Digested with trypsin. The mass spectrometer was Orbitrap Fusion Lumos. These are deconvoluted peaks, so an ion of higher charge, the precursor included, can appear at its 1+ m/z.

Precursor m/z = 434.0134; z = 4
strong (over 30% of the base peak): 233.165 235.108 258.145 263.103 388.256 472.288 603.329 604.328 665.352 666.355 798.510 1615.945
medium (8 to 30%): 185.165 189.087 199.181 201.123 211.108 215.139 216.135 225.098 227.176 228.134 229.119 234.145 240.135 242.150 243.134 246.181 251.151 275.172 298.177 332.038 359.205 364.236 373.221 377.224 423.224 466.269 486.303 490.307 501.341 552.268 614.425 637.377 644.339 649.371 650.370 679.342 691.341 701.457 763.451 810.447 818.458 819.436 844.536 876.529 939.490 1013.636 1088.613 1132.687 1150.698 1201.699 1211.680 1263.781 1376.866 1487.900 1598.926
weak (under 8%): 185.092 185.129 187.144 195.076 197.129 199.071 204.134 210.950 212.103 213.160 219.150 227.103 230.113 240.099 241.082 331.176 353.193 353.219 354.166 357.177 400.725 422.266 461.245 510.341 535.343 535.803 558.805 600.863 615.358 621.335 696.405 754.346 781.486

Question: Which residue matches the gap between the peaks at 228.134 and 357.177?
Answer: For a gap of 129.043, the match is glutamate (E), with residue mass 129.043.

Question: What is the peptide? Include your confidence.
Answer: VQELLHSKPSLLLQK 99%

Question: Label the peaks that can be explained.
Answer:
m/z 211.108: b2-NH3
m/z 228.134: b2
m/z 258.145: y2-NH3
m/z 275.172: y2
m/z 298.177: internal-PSL
m/z 353.193: internal-HSK
m/z 357.177: b3
m/z 364.236: internal-LLH
m/z 388.256: y3
m/z 501.341: y4
m/z 614.425: y5
m/z 701.457: y6
m/z 781.486: y7-NH3
m/z 798.510: y7
m/z 1013.636: y9
m/z 1132.687: y10-H2O
m/z 1150.698: y10
m/z 1263.781: y11
m/z 1376.866: y12
m/z 1487.900: y13-H2O
m/z 1615.945: y14-H2O

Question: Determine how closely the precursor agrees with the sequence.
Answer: Using the theoretical m/z of 434.0135, one obtains an error of -0.1 ppm.